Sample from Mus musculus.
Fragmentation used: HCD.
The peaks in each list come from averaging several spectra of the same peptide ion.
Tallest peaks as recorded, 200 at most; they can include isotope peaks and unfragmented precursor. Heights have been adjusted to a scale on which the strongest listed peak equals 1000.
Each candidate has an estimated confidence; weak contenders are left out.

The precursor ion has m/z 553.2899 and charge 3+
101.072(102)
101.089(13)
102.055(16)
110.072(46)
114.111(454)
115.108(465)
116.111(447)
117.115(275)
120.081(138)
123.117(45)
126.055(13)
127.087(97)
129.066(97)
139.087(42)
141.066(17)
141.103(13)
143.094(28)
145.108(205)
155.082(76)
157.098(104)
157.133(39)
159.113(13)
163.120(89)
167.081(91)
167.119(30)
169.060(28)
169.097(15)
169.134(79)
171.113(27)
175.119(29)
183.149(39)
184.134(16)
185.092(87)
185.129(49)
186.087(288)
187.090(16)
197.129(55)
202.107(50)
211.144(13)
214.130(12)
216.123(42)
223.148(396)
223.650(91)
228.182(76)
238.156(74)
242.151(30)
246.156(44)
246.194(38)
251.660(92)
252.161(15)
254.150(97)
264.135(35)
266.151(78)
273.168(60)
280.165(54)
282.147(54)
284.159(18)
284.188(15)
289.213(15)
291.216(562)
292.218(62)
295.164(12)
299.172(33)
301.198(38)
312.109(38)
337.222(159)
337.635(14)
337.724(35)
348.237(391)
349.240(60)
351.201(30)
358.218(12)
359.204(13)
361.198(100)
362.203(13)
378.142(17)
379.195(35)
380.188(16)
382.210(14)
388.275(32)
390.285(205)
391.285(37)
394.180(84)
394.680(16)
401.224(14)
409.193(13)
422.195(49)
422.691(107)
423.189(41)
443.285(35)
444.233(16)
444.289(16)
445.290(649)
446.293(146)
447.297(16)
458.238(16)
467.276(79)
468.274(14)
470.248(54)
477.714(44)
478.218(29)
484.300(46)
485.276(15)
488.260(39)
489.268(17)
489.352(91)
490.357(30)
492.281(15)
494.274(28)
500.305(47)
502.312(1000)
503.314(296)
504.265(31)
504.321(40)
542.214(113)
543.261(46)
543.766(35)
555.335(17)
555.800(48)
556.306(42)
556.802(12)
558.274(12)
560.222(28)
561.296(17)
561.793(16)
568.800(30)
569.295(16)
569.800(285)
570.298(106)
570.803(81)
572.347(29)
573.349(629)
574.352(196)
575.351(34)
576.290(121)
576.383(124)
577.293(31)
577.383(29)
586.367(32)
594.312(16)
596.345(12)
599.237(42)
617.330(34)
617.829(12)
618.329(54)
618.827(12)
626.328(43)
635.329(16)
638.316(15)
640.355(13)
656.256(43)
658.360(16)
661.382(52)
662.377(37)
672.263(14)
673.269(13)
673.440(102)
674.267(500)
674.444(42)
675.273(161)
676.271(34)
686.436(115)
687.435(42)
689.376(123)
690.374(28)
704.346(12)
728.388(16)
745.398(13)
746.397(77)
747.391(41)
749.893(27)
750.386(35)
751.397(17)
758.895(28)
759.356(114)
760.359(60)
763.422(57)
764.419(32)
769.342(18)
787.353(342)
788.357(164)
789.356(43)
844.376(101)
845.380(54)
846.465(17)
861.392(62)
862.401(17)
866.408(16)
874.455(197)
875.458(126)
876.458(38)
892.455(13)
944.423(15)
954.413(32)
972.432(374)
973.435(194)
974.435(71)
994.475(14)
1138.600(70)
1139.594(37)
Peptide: (+144.10)-S(+79.97)FTGGLGQLAGPGK(+144.10) [0.95]
Mods: an iTRAQ 4-plex tag on the N-terminus, phosphorylation on S1 and an iTRAQ 4-plex tag on K14
Intensity explained: 68%
Taxon: Mus musculus
Assignments:
  291.216 y1+
  348.237 y2+
  445.290 y3+
  223.148 y3++
  502.312 y4+
  251.660 y4++
  573.349 y5+
  686.436 y6+
  312.109 b1+
  560.222 b3+
  674.267 b5+
  787.353 b6+
  844.376 b7+
  972.432 b8+
  484.300 y4-H2O+
  361.198 b2-H3PO4+
  542.214 b3-H2O+
  599.237 b4-H2O+
  576.290 b5-H3PO4+
  656.256 b5-H2O+
  689.376 b6-H3PO4+
  769.342 b6-H2O+
  746.397 b7-H3PO4+
  874.455 b8-H3PO4+
  759.356 a6+
  127.087 int GP-CO
  129.066 int AG
  155.082 int GP
  157.133 int LA-CO
  171.113 int GL
  185.129 int LA
  186.087 int GQ
  242.151 int QL
  299.172 int LGQ
  101.072 imm Q
  120.081 imm F
  145.108 cleaved tag
  114.111 tag reporter
  115.108 tag reporter
  116.111 tag reporter
  117.115 tag reporter
  187.090 int GQ M+1
  223.650 y3++ M+1
  252.161 y4++ M+1
  292.218 y1+ M+1
  349.240 y2+ M+1
  362.203 b2-H3PO4+ M+1
  446.293 y3+ M+1
  447.297 y3+ M+2
  503.314 y4+ M+1
  504.321 y4+ M+2
  574.352 y5+ M+1
  575.351 y5+ M+2
  577.293 b5-H3PO4+ M+1
  675.273 b5+ M+1
  676.271 b5+ M+2
  687.435 y6+ M+1
  690.374 b6-H3PO4+ M+1
  747.391 b7-H3PO4+ M+1
  760.359 a6+ M+1
  788.357 b6+ M+1
  789.356 b6+ M+2
  845.380 b7+ M+1
  875.458 b8-H3PO4+ M+1
  876.458 b8-H3PO4+ M+2
  973.435 b8+ M+1
  974.435 b8+ M+2